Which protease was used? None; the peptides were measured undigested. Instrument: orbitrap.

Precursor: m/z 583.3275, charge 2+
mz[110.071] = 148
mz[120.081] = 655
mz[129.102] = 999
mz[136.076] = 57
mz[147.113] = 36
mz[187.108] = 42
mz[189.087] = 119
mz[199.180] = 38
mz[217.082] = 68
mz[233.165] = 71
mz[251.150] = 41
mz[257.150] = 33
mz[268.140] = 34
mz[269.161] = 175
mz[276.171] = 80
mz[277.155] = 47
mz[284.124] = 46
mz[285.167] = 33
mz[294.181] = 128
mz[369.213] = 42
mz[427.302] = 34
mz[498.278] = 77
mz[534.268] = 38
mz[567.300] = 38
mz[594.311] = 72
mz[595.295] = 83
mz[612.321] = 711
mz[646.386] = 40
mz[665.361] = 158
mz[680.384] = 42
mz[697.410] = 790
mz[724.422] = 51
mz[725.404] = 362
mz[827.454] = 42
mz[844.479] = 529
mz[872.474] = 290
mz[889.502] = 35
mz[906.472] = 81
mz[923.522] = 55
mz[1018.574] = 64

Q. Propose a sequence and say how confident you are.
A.
  QRNVNIFKF (secure)

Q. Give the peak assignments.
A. 294.18 is y2 +KF, 285.17 is b2 +QR, 498.28 is b4 +NV, 612.32 is b5 +N, 725.40 is b6 +I, 872.47 is b7 +F, 276.17 is y2-H2O, 277.16 is y2-NH3, 268.14 is b2-NH3, 594.31 is b5-H2O, 595.30 is b5-NH3, 697.41 is a6, 844.48 is a7, 120.08 is Imm-F

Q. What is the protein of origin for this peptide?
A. L-lactate dehydrogenase A chain (LDHA, P00338), residues 111 to 119.

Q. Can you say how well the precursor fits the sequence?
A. m/z (calc) = 583.3275; error = +0.1 ppm.

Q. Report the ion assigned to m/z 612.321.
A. The signal at m/z 612.321 corresponds to b5, namely the first 5 residues (QRNVN), charge 1+.

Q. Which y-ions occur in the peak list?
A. y2.